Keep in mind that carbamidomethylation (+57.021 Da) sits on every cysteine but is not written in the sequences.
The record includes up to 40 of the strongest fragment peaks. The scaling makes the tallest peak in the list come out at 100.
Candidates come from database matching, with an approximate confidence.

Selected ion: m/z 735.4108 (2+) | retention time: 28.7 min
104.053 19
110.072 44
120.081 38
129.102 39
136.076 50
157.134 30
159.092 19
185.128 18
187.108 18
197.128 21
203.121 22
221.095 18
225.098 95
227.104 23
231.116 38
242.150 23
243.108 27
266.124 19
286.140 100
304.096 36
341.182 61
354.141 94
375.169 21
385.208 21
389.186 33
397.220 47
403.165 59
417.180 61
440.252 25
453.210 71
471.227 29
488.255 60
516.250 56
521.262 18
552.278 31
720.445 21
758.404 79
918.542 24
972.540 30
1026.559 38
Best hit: SHEVVPTPLIHQI [firm, 99%]
Molecular formula: C67H108N18O19; Calculated mass: 1468.8038 Da; Mass error: +2.2 ppm; Matched intensity: 29%; Cleavages seen: 6 of 12; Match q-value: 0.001; Protein: Serine/threonine-protein kinase RIO2 (RIO2, P40160); Protein positions: 28-40; Taxon: Saccharomyces cerevisiae
What each peak is:
ion	m/z
imm. H	110.07
b2	225.10
y2-H2O	242.15
b3	354.14
y3	397.22
b4	453.21
b5	552.28
y6	720.45
y8	918.54

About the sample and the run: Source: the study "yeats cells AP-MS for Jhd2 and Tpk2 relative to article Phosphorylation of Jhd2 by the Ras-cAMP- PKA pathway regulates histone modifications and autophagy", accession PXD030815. Sampled organism(s): Saccharomyces cerevisiae. Sample conditions: material: affinity-purified protein complexes from cell lysate; medium: YPD rich medium; time: grown to OD600 1.0; extract: anti-FLAG or IgG bead affinity purification, on-bead trypsin digest. The digestion used trypsin. Fragmentation: HCD; instrument: Q Exactive HF.